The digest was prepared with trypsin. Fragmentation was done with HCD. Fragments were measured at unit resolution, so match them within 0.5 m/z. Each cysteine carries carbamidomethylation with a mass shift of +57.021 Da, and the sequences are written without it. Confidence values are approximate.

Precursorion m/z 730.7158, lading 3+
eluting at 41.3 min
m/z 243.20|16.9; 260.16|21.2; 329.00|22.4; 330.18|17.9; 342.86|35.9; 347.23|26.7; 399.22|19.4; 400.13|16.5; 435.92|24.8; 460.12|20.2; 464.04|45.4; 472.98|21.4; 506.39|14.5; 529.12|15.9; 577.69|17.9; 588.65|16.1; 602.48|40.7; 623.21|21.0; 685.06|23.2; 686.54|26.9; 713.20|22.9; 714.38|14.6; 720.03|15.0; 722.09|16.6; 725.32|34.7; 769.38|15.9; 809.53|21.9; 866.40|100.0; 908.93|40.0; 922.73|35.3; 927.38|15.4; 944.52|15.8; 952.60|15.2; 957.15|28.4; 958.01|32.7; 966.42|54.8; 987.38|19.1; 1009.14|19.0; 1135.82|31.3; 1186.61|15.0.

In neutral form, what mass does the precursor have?
The neutral mass is 2189.126 Da, from (m/z − 1.00728) × 3.

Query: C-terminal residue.
Lysine, written K.

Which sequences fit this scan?
  RELAERDWFPATSGNLSIK: almost certain, 99%

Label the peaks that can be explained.
260.16: y(2)+ +IK
347.23: y(3)+ +S
987.38: y(10)+
399.22: b(3)+ +REL
435.92: b(7)++
602.48: b(9)++ +WF
686.54: b(11)++ +PA
866.40: b(15)++
577.69: b(15)+++
922.73: b(16)++ +L
966.42: b(17)++ +S
243.20: y(2)-NH3+
957.15: b(17)-H2O++

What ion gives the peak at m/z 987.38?
What appears at m/z 987.38 is y(10)+, namely the last 10 residues (PATSGNLSIK), charge 1+.

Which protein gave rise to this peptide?
Methylthioribulose-1-phosphate dehydratase (mtnB, O31668), residues 16 to 34.

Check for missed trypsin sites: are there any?
2 skipped, after R1 and R6.

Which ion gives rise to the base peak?
The peak at m/z 866.40 is the ion b(15)++, which here means the first 15 residues (RELAERDWFPATSGN), charge 2+.